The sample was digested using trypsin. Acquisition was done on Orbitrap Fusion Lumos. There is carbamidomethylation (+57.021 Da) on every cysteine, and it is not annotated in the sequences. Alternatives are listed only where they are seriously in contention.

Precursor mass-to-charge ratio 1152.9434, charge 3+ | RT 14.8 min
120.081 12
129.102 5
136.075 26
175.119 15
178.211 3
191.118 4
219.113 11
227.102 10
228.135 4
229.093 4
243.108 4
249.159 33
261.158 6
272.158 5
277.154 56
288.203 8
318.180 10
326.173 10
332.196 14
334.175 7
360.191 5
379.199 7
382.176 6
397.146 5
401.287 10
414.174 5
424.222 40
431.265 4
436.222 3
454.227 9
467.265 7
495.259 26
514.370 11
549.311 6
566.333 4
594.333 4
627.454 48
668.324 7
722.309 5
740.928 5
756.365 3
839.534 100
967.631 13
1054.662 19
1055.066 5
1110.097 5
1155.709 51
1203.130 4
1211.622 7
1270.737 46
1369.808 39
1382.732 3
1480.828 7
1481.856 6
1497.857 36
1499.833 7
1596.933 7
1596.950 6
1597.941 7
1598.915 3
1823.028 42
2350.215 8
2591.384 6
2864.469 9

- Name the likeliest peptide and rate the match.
  YLFAVTGNGLANQGNNPEVQVDTSKPDILILR (confidence 99%)

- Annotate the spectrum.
  y7 839.534
b2 277.154
y10 1155.709
y5 627.454
y11 1270.737
y16 1823.028
b3 424.222
y12 1369.808
y13 1497.857
a2 249.159
b4 495.259
Imm-Y 136.075
y9 1054.662
y1 175.119
int. LFA 332.196
y8 967.631
Imm-F 120.081
y4 514.370
int. FA 219.113
y3 401.287
int. FAV 318.180
int. PE 227.102
int. PEV 326.173
int. PEVQ 454.227
y2 288.203
y21 2350.215
y13-NH3 1480.828
y14 isotope 1597.941
a4 467.265
int. PEVQVD 668.324
y14 1596.933
int. LF 261.158
y24 2591.384
int. AVT 272.158
y13-NH3++ 740.928
int. NQGN 414.174
int. FA-CO 191.118
int. LFAV 431.265
a5 566.333
int. NQ 243.108
int. VQ 228.135
int. NN 229.093
b5 594.333